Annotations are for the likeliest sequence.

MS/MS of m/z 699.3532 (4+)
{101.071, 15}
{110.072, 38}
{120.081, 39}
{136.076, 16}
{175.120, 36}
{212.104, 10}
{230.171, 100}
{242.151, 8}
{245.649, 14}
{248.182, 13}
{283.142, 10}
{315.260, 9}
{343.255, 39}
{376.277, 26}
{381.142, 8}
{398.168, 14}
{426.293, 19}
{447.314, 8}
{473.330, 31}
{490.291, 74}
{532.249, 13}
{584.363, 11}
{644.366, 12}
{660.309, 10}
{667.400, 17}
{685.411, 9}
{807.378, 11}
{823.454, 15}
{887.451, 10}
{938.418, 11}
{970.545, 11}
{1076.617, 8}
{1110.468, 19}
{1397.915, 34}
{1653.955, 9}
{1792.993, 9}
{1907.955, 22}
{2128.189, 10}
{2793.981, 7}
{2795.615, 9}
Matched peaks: 175.120: y1 +R, 532.249: y4 +NQD, 660.309: y5 +Q, 807.378: y6 +F, 938.418: y7 +M, 1110.468: y9 +GD, 1907.955: y14, 343.255: b1 +(tmt)-L, 490.291: b2 +M(ox), 644.366: b4 +PG, 887.451: b6 +QD, 426.293: b2-CH4SO, 823.454: b6-CH4SO, 1792.993: b13-CH4SO, 315.260: a1, 283.142: PGQ internal, 398.168: PGQD internal, 584.363: PEK(tmt) internal, 685.411: PEK(tmt)T internal, 101.071: imm Q, 120.081: imm F, 230.171: tag ion
Match: (tmt)-LM(ox)PGQDPEK(tmt)TIGDMFQNQDR, 99%
Elemental formula: C113[13C]8H194N30[15N]2O39S2 | Calculated monoisotopic mass: 2793.3831 Da | Matched intensity: 65% | Protein match: Peptidyl-prolyl cis-trans isomerase FKBP10 (FKBP10, Q96AY3) | Position in protein: 537-556 | Stretches of unproven order: P3-G4, Q5-D6, P7-I11, G12-D13, N17-D19

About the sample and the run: Sample origin: Homo sapiens. The sample: strain: iPSC line with NKX2-1 GFP and SFTPC tdTomato reporters; material: iPSC-derived alveolar epithelial type 2 cells; genotype: doxycycline-inducible KRAS G12D in AAVS1; extract: whole proteome; tmt mix: doxycycline vs vehicle. Protein digestion was performed with trypsin. The spectra were recorded on Q Exactive HF-X. Multiply charged fragments may be listed at their singly charged m/z, since the data were charge-deconvoluted.